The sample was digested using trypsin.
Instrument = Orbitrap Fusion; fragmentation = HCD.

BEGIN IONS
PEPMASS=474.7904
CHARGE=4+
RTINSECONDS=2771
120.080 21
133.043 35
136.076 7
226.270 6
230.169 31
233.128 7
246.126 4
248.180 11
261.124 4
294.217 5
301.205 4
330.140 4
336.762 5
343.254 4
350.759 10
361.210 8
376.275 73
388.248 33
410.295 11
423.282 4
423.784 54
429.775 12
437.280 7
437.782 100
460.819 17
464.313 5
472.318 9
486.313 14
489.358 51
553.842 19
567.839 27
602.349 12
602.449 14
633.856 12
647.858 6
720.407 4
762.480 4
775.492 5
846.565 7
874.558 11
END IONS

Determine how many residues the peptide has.
10 amino acid residues.

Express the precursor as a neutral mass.
1895.132 Da [(m/z − 1.00728) × 4].

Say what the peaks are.
376.275: y1+ +K[TMT6plex], 489.358: y2+ +I, 602.449: y3+ +I, 762.480: y4+ +C[Carbamidomethyl], 294.217: b1++ +[TMT6plex]-K[TMT6plex], 775.492: b3+ +MG, 388.248: b3++, 874.558: b4+ +V, 437.782: b4++, 486.313: b5++ +P, 567.839: b6++ +Y, 647.858: b7++ +C[Carbamidomethyl], 846.565: a4+, 233.128: internal-PY-CO, 261.124: internal-PY, 133.043: C(cam) immonium, 136.076: Y immonium, 230.169: whole tag

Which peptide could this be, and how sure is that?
{"[TMT6plex]-K[TMT6plex]MGVPYC[Carbamidomethyl]IIK[TMT6plex]": 0.99}